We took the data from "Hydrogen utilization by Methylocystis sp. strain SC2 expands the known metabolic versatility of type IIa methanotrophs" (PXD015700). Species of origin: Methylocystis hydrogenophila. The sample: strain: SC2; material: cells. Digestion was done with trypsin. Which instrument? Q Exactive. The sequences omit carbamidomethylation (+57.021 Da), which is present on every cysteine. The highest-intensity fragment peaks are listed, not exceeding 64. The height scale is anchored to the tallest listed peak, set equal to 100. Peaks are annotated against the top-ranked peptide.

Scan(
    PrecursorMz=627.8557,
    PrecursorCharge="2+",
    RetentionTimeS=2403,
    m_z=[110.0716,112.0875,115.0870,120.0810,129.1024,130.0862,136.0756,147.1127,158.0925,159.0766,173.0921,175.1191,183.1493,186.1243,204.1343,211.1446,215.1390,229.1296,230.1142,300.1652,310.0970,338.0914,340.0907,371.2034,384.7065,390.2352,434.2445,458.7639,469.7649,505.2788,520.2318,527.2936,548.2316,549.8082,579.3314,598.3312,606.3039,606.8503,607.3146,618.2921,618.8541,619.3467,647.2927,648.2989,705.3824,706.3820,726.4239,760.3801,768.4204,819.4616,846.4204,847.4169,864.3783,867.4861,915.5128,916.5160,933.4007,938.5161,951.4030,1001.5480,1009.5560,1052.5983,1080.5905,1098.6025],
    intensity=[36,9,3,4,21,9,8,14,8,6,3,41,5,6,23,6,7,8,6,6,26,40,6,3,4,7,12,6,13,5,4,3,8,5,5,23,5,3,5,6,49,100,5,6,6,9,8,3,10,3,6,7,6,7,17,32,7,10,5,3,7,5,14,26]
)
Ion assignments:
m/z 175.1191: y_1
m/z 726.4239: y_8
m/z 1001.5480: y_11
m/z 1098.6025: y_12
m/z 549.8082: y_12^2
m/z 768.4204: b_8
m/z 384.7065: b_8^2
m/z 867.4861: b_9
m/z 434.2445: b_9^2
m/z 938.5161: b_10
m/z 469.7649: b_10^2
m/z 1009.5560: b_11
m/z 505.2788: b_11^2
m/z 1080.5905: b_12
m/z 158.0925: y_1-NH3
m/z 229.1296: y_2-NH3
m/z 300.1652: y_3-NH3
m/z 371.2034: y_4-NH3
m/z 1052.5983: a_12
m/z 618.8541: prec-H2O^2
m/z 619.3467: prec-NH3^2
m/z 112.0875: imm. R-NH3
m/z 120.0810: imm. F
Peptide: RPGFAPAAVAAAR, 0.99
Elemental formula: C56H91N19O14
Monoisotopic mass: 1253.6993 Da
Share of listed intensity explained: 47%